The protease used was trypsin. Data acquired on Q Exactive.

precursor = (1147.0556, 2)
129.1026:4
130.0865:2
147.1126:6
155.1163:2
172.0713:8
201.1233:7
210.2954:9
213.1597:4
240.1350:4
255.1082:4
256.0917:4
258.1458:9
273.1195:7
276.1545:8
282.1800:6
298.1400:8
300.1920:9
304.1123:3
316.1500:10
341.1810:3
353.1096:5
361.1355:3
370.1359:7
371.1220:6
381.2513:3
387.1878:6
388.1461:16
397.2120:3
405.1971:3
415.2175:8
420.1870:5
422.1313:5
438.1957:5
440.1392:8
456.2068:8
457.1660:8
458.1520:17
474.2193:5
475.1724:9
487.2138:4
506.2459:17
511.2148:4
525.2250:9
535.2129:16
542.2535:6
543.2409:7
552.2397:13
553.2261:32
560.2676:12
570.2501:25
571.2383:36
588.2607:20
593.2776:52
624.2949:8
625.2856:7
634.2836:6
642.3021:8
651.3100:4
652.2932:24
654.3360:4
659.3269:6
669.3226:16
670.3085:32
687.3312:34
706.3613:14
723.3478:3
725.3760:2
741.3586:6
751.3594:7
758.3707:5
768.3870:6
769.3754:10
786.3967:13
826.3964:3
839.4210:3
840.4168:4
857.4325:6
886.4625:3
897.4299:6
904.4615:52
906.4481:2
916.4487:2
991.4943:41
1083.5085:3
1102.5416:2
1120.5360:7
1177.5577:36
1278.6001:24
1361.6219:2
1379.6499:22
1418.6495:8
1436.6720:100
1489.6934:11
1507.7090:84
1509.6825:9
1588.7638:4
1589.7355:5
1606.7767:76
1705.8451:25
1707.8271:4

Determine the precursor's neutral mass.
2292.097 Da [(m/z − 1.00728) × 2].

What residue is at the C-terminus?
K = lysine.

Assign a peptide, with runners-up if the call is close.
NGTDSLVVAGTTGESPTLSTEEK, 99%

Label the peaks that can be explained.
129.10 -> y1-H2O | 130.09 -> y1-NH3 | 147.11 -> y1 | 172.07 -> b2 | 201.12 -> int SL | 213.16 -> int LV | 255.11 -> b3-H2O | 256.09 -> b3-NH3 | 258.15 -> y2-H2O | 273.12 -> b3 | 276.15 -> y2 | 282.18 -> int SLV-H2O | 298.14 -> int DSL-H2O | 300.19 -> int SLV | 304.11 -> int TDS | 316.15 -> int DSL | 361.14 -> int GTDS | 370.14 -> b4-H2O | 371.12 -> b4-NH3 | 387.19 -> y3-H2O | 388.15 -> b4 | 405.20 -> y3 | 415.22 -> int DSLV | 457.17 -> b5-H2O | 458.15 -> b5-NH3 | 475.17 -> b5 | 506.25 -> y4 | 560.27 -> a6 | 570.25 -> b6-H2O | 571.24 -> b6-NH3 | 588.26 -> b6 | 593.28 -> y5 | 669.32 -> b7-H2O | 670.31 -> b7-NH3 | 687.33 -> b7 | 706.36 -> y6 | 768.39 -> b8-H2O | 769.38 -> b8-NH3 | 786.40 -> b8 | 839.42 -> b9-H2O | 857.43 -> b9 | 897.43 -> b10-NH3 | 904.46 -> y8 | 991.49 -> y9 | 1120.54 -> y10 | 1177.56 -> y11 | 1278.60 -> y12 | 1379.65 -> y13 | 1418.65 -> y14-H2O | 1436.67 -> y14 | 1489.69 -> y15-H2O | 1507.71 -> y15 | 1588.76 -> y16-H2O | 1606.78 -> y16 | 1705.85 -> y17